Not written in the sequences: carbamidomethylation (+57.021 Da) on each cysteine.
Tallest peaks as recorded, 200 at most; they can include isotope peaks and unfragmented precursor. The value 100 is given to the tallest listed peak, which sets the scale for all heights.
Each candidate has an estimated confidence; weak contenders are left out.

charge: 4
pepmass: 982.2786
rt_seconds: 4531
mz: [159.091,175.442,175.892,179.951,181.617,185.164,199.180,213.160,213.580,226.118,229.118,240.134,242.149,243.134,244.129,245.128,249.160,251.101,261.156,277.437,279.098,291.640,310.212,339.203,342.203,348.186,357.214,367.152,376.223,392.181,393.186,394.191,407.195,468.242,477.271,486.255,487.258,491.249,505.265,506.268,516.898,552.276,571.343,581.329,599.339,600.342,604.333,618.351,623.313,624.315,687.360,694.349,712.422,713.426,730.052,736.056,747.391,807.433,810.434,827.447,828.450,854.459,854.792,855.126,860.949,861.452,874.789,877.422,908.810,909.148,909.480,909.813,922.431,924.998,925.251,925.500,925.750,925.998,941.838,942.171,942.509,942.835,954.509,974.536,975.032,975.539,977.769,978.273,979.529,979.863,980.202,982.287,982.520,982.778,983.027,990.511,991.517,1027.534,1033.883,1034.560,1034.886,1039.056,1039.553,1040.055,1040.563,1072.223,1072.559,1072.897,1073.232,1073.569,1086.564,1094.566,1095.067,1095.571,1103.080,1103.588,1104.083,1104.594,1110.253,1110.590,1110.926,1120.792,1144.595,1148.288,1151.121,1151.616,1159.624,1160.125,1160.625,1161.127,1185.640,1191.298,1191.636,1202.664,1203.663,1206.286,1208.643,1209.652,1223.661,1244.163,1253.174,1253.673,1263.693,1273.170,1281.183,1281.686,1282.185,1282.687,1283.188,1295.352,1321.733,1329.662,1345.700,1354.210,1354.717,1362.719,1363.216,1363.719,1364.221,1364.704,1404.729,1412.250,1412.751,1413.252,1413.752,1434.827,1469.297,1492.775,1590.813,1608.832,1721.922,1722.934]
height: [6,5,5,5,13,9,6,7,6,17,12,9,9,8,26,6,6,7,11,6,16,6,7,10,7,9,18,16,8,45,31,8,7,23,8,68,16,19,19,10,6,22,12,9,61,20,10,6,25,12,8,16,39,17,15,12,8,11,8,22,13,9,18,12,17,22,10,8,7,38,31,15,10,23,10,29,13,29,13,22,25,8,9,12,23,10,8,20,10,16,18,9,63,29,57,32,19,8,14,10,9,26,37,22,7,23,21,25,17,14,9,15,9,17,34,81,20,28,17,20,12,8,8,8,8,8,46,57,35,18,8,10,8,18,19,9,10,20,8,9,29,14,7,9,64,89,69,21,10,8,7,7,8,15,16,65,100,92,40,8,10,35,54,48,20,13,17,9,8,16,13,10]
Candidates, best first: {"LDKELIDYIVYGSVIQEVKTSNIAREAALAAGFSNK": "99%"}
Molecular formula: C176H285N45O56; Taxon: Drosophila melanogaster; Neutral mass: 3925.085 Da
Fragment assignments:
185.164 → internal-IV-CO
213.160 → internal-IV
229.118 → b2
242.149 → internal-IQ
243.134 → internal-EL
244.129 → y2-NH3
251.101 → internal-DY-CO
261.156 → y2
279.098 → internal-DY
339.203 → b3-H2O
342.203 → internal-LID
348.186 → y3
357.214 → b3
376.223 → internal-YIV
392.181 → internal-IDY
468.242 → b4-H2O
486.255 → b4
487.258 → b4 isotope
491.249 → internal-DYIV
505.265 → internal-LIDY
506.268 → internal-LIDY isotope
552.276 → y5
571.343 → a5
581.329 → b5-H2O
599.339 → b5
600.342 → b5 isotope
623.313 → y6
624.315 → y6 isotope
694.349 → y7
712.422 → b6
713.426 → b6 isotope
807.433 → y8
810.434 → y16 2+
827.447 → b7
828.450 → b7 isotope
854.459 → y25 3+
854.792 → y25 3+ isotope
855.126 → y25 3+ 2nd isotope
860.949 → y17 2+
861.452 → y9-NH3
908.810 → y26 3+
924.998 → y18 2+
925.251 → y34 4+
925.500 → b16 2+
925.998 → b16 2+ isotope
941.838 → y27 3+
942.171 → y27 3+ isotope
942.509 → y27 3+ 2nd isotope
942.835 → y27 3+ 3rd isotope
974.536 → y19 2+
975.032 → y19 2+ isotope
975.539 → y19 2+ 2nd isotope
977.769 → precursor-H2O 4+
979.529 → y28 3+
979.863 → y28 3+ isotope
980.202 → y28 3+ 2nd isotope
990.511 → b8
991.517 → b8 isotope
1033.883 → y29 3+
1039.056 → y20 2+
1039.553 → b18 2+
1040.055 → b18 2+ isotope
1040.563 → b18 2+ 2nd isotope
1072.223 → y30 3+
1072.559 → y30 3+ isotope
1072.897 → y30 3+ 2nd isotope
1073.232 → y30 3+ 3rd isotope
1086.564 → b9-NH3
1094.566 → y21-NH3 2+
1095.067 → y21-NH3 2+ isotope
1095.571 → y21-NH3 2+ 2nd isotope
1103.080 → y21 2+
1103.588 → b9
1104.594 → b9 isotope
1151.121 → y22-NH3 2+
1151.616 → y22-NH3 2+ isotope
1159.624 → y22 2+
1160.125 → y22 2+ isotope
1160.625 → y22 2+ 2nd isotope
1161.127 → y22 2+ 3rd isotope
1185.640 → b10-NH3
1202.664 → b10
1203.663 → b10 isotope
1244.163 → y24-NH3 2+
1281.183 → y25 2+
1281.686 → y25 2+ isotope
1282.185 → y25 2+ 2nd isotope
1282.687 → y25 2+ 3rd isotope
1354.210 → y26-NH3 2+
1354.717 → y26-NH3 2+ isotope
1362.719 → y26 2+
1363.216 → y26 2+ isotope
1363.719 → y26 2+ 2nd isotope
1364.221 → y26 2+ 3rd isotope
1404.729 → b12-H2O
1412.250 → y27 2+
1412.751 → y27 2+ isotope
1413.252 → y27 2+ 2nd isotope
1413.752 → y27 2+ 3rd isotope
1608.832 → b14
1721.922 → b15
1722.934 → b15 isotope

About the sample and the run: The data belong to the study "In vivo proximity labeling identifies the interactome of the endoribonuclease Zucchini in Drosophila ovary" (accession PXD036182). The biological material was derived from Drosophila melanogaster. Sample conditions: material: ovary; extract: streptavidin-enriched biotinylated peptides. Protease for the digest: trypsin. Fragment spectra were generated by HCD and measured on Orbitrap Eclipse.